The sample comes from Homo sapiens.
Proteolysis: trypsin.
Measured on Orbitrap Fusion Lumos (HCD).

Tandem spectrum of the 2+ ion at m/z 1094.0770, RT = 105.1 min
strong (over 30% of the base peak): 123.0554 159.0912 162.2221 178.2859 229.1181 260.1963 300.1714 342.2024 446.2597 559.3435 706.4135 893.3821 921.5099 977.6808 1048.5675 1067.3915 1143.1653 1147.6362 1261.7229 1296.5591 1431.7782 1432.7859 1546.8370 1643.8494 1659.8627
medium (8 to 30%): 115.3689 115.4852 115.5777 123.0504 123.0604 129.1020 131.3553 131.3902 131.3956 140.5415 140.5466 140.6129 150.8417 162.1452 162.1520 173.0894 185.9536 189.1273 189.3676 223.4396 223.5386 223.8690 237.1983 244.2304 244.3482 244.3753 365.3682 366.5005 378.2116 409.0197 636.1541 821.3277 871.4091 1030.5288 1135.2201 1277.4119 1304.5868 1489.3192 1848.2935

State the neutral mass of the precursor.
The calculation (m/z − 1.00728) × 2 returns 2186.139 Da.

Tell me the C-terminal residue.
Lysine, symbol K.

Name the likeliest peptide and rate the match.
IDLWNNGNLVQDVFLGEIK
Posterior probability: 0.99

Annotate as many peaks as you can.
y2 at 260.1963, y4 at 446.2597, y5 at 559.3435, y6 at 706.4135, y9 at 1048.5675, y10 at 1147.6362, y13 at 1431.7782, y15 at 1659.8627, b2 at 229.1181, b3 at 342.2024, y1-H2O at 129.1020, imm W at 159.0912, y13 isotope at 1432.7859

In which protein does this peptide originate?
Ras GTPase-activating protein 2 (RASA2, Q15283), residues 255 to 273.

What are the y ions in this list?
y2, y4, y5, y6, y9, y10, y13 and y15.

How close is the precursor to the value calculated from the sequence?
We calculate m/z 1094.0759, so the error is +1.0 ppm.

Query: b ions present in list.
b2 and b3.